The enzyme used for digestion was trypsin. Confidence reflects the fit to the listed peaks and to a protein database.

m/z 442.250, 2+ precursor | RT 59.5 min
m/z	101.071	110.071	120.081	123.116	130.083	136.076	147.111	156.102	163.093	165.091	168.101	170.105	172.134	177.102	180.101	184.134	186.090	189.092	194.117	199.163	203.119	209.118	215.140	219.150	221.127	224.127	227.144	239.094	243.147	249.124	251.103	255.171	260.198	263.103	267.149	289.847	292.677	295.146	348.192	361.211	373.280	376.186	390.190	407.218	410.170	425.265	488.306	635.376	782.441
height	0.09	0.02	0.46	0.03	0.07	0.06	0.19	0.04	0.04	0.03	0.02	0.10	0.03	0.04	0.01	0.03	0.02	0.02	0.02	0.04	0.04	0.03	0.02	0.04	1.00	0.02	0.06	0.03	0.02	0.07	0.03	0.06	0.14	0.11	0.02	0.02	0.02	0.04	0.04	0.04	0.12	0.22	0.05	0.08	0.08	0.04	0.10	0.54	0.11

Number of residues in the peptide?
Number of residues: 7.

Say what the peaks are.
120.08 immonium F, 147.11 y1, 221.13 a2, 249.12 b2, 260.20 y2, 263.10 internal FD, 267.15 internal FF-CO, 295.15 internal FF, 373.28 y3, 376.19 internal FDL, 410.17 internal FFD, 488.31 y4, 635.38 y5, 782.44 y6

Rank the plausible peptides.
TFFDLLK (confidence 99%)

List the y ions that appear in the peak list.
y1, y2, y3, y4, y5 and y6.

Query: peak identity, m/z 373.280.
m/z 373.280 is y3: the last 3 residues (LLK), charge 1+.